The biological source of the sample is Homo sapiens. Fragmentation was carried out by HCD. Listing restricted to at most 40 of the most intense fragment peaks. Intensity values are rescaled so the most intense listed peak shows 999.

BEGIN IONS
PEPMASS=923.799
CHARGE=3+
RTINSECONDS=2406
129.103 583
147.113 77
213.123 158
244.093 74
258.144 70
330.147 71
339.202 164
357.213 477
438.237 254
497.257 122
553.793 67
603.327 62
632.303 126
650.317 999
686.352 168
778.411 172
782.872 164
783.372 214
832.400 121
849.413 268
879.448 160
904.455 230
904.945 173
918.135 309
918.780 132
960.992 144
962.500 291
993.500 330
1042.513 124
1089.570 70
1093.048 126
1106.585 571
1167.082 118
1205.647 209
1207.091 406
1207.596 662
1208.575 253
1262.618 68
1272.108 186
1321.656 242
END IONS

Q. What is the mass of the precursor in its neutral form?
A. 2768.375 Da, which is the difference m/z − 1.00728 multiplied by 3.

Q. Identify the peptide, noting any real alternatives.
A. KVEPMTYLGSSQNEVLNTKPDYQK (firm)

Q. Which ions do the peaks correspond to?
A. [(650.32, "y5"), (1207.60, "y21 2+ 13C"), (129.10, "y1-H2O"), (1106.59, "y9"), (357.21, "b3"), (1207.09, "y21 2+"), (993.50, "y8"), (918.14, "prec-NH3 3+"), (962.50, "b8"), (849.41, "b7"), (438.24, "y3"), (1321.66, "b12"), (904.46, "y16 2+"), (783.37, "b14 2+ 13C"), (1205.65, "y10"), (778.41, "y6"), (686.35, "b6"), (782.87, "b14 2+"), (339.20, "b3-H2O"), (879.45, "y7"), (960.99, "y17 2+"), (1093.05, "y19 2+"), (632.30, "y5-H2O"), (1042.51, "y18 2+"), (497.26, "y8 2+"), (832.40, "b15 2+"), (147.11, "y1"), (244.09, "internal NE"), (330.15, "internal PMT"), (1089.57, "y9-NH3"), (258.14, "y2-NH3"), (1262.62, "y22-H2O 2+"), (553.79, "y9 2+"), (603.33, "y10 2+")]

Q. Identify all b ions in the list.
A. b3, b6, b7, b8, b12, b14 and b15.

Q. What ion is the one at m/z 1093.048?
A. m/z 1093.048 = y19 2+; the last 19 residues (TYLGSSQNEVLNTKPDYQK), charge 2+.

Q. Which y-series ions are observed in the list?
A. y1, y3, y5, y6, y7, y8, y9, y10, y16, y17, y18, y19 and y21.

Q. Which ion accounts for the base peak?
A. m/z 650.317 is labelled y5, which refers to the last 5 residues (PDYQK), charge 1+.